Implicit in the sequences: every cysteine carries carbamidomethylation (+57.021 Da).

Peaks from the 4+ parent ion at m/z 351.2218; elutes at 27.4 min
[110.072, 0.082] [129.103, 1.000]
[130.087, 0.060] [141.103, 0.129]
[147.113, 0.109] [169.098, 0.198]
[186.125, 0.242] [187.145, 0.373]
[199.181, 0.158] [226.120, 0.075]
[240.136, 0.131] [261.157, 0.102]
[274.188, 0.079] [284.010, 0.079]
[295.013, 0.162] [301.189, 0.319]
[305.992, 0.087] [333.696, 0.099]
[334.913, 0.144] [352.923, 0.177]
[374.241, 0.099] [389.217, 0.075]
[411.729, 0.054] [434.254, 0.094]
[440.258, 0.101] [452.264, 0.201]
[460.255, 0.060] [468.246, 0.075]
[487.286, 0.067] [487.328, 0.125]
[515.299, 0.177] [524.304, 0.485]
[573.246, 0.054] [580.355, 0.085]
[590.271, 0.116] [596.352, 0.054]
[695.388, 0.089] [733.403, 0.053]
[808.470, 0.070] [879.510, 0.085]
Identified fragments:
| m/z | ion |
|---|---|
| 110.072 | imm. H |
| 129.103 | y1-18 |
| 130.087 | y1-17 |
| 147.113 | y1 |
| 199.181 | a2 |
| 240.136 | internal PAA |
| 434.254 | y4-18 |
| 440.258 | y8^2+ |
| 452.264 | y4 |
| 468.246 | internal PAALD |
| 515.299 | y10-18^2+ |
| 524.304 | y10^2+ |
| 580.355 | y5 |
| 695.388 | y6 |
| 808.470 | y7 |
| 879.510 | y8 |
Peptide candidates: {"LIKPAALDKPAHK": 0.99}
PTMs: none
Error: +5.5 ppm
Matched intensity: 50%
Cleavages seen: 7 of 12
Precursor neutral mass: 1400.858 Da

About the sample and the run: Sample organism: Homo sapiens. enzyme=trypsin. Peptide fragmentation: HCD.